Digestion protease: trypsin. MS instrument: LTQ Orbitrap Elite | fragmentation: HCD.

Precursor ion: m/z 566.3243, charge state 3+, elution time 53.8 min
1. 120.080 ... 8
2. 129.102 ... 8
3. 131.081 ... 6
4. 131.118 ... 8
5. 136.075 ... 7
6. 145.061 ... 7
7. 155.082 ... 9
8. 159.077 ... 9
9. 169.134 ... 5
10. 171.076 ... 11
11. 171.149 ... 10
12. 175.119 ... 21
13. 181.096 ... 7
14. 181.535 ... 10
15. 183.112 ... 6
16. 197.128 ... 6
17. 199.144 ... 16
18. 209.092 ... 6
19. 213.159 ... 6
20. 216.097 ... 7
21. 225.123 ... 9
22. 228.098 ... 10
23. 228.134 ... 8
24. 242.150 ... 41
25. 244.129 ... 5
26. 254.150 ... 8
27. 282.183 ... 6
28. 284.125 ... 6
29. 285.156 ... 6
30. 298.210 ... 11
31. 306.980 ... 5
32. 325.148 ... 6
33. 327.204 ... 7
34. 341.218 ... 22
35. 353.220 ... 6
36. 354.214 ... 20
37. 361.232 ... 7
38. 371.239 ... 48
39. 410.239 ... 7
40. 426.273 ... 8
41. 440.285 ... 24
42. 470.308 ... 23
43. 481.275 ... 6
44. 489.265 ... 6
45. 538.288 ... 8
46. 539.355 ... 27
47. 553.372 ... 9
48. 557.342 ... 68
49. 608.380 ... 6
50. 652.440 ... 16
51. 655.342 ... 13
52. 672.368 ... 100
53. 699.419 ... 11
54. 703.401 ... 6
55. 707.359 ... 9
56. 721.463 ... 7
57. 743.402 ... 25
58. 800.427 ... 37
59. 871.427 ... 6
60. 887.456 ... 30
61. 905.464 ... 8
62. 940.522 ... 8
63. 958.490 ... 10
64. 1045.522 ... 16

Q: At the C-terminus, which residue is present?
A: R, that is, arginine.

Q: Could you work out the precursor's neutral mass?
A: First m/z − 1.00728, then × 3: 1695.951 Da.

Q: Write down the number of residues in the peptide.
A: 17 residues.

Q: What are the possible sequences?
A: IQVVVLSASGAN(+0.98)SVPVR
Confidence: firm

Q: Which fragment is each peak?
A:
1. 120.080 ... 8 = n/a
2. 129.102 ... 8 = n/a
3. 131.081 ... 6 = int. SA-CO
4. 131.118 ... 8 = n/a
5. 136.075 ... 7 = n/a
6. 145.061 ... 7 = int. SG
7. 155.082 ... 9 = n/a
8. 159.077 ... 9 = int. SA
9. 169.134 ... 5 = int. VP-CO
10. 171.076 ... 11 = n/a
11. 171.149 ... 10 = int. VV-CO
12. 175.119 ... 21 = y1
13. 181.096 ... 7 = n/a
14. 181.535 ... 10 = n/a
15. 183.112 ... 6 = n/a
16. 197.128 ... 6 = int. VP
17. 199.144 ... 16 = int. VV
18. 209.092 ... 6 = n/a
19. 213.159 ... 6 = int. VL
20. 216.097 ... 7 = int. ASG
21. 225.123 ... 9 = b2-NH3
22. 228.098 ... 10 = n/a
23. 228.134 ... 8 = int. QV
24. 242.150 ... 41 = b2
25. 244.129 ... 5 = n/a
26. 254.150 ... 8 = n/a
27. 282.183 ... 6 = n/a
28. 284.125 ... 6 = n/a
29. 285.156 ... 6 = n/a
30. 298.210 ... 11 = int. VVV
31. 306.980 ... 5 = n/a
32. 325.148 ... 6 = n/a
33. 327.204 ... 7 = int. QVV
34. 341.218 ... 22 = b3
35. 353.220 ... 6 = n/a
36. 354.214 ... 20 = y3-NH3
37. 361.232 ... 7 = n/a
38. 371.239 ... 48 = y3
39. 410.239 ... 7 = n/a
40. 426.273 ... 8 = int. QVVV
41. 440.285 ... 24 = b4
42. 470.308 ... 23 = y4
43. 481.275 ... 6 = n/a
44. 489.265 ... 6 = n/a
45. 538.288 ... 8 = n/a
46. 539.355 ... 27 = b5
47. 553.372 ... 9 = n/a
48. 557.342 ... 68 = y5
49. 608.380 ... 6 = n/a
50. 652.440 ... 16 = b6
51. 655.342 ... 13 = y6-NH3
52. 672.368 ... 100 = y6
53. 699.419 ... 11 = n/a
54. 703.401 ... 6 = n/a
55. 707.359 ... 9 = n/a
56. 721.463 ... 7 = b7-H2O
57. 743.402 ... 25 = y7
58. 800.427 ... 37 = y8
59. 871.427 ... 6 = n/a
60. 887.456 ... 30 = y9
61. 905.464 ... 8 = n/a
62. 940.522 ... 8 = n/a
63. 958.490 ... 10 = y10
64. 1045.522 ... 16 = y11

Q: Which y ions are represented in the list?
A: y1, y3, y4, y5, y6, y7, y8, y9, y10 and y11.

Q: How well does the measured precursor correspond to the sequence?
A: We calculate m/z 566.3246, so the error is -0.5 ppm.

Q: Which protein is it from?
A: Basement membrane-specific heparan sulfate proteoglycan core protein (Hspg2, E9PZ16), residues 2037 to 2053.

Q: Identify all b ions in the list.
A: b2, b3, b4, b5 and b6.